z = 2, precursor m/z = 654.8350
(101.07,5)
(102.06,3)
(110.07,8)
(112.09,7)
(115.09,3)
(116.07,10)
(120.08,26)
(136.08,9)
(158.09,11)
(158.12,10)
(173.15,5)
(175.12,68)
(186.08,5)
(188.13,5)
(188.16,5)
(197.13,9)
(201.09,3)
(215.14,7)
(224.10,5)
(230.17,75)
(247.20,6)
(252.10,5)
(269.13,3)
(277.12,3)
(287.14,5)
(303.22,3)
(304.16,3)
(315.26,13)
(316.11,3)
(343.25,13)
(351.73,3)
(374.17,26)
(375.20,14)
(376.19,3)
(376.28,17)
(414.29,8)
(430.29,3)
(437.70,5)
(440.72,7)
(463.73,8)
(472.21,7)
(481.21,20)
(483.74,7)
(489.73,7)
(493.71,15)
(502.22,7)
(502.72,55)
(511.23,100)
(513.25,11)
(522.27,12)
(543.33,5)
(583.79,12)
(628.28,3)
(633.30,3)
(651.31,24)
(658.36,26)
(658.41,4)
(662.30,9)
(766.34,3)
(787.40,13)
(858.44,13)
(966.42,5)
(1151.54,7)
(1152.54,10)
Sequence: [TMT6plex]-LAEDEAFQ[Deamidated]R 0.99
Mods: a TMT 6/10/11-plex tag on the N-terminus and deamidation on Q8; Chemical formula: C54[13C]4H90N13[15N]O20; Calculated mass: 1307.6560 Da; Cleavages seen: 8 of 8; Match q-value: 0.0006; Protein match: Plectin (Plec, Q9QXS1); Position in protein: 2014-2022; Observed mass: 1307.655 Da
Interpreted peaks:
(101.07,5) unassigned
(102.06,3) imm(E)
(110.07,8) unassigned
(112.09,7) imm(R-NH3)
(115.09,3) unassigned
(116.07,10) unassigned
(120.08,26) imm(F)
(136.08,9) unassigned
(158.09,11) y1-NH3
(158.12,10) unassigned
(173.15,5) unassigned
(175.12,68) y1
(186.08,5) unassigned
(188.13,5) unassigned
(188.16,5) unassigned
(197.13,9) unassigned
(201.09,3) unassigned
(215.14,7) unassigned
(224.10,5) unassigned
(230.17,75) cleaved tag
(247.20,6) unassigned
(252.10,5) unassigned
(269.13,3) unassigned
(277.12,3) unassigned
(287.14,5) y2-NH3
(303.22,3) unassigned
(304.16,3) y2
(315.26,13) a1
(316.11,3) internal-AED
(343.25,13) b1
(351.73,3) unassigned
(374.17,26) unassigned
(375.20,14) unassigned
(376.19,3) unassigned
(376.28,17) unassigned
(414.29,8) b2
(430.29,3) unassigned
(437.70,5) unassigned
(440.72,7) unassigned
(463.73,8) unassigned
(472.21,7) unassigned
(481.21,20) unassigned
(483.74,7) unassigned
(489.73,7) unassigned
(493.71,15) unassigned
(502.22,7) unassigned
(502.72,55) unassigned
(511.23,100) unassigned
(513.25,11) unassigned
(522.27,12) y4
(543.33,5) b3
(583.79,12) unassigned
(628.28,3) unassigned
(633.30,3) y5-H2O
(651.31,24) y5
(658.36,26) b4
(658.41,4) unassigned
(662.30,9) unassigned
(766.34,3) y6
(787.40,13) b5
(858.44,13) b6
(966.42,5) y8
(1151.54,7) unassigned
(1152.54,10) unassigned

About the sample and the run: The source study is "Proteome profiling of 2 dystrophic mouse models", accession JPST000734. This one is from Mus musculus. enzyme=trypsin. Tandem mass spectra were obtained on Q Exactive by means of HCD fragmentation.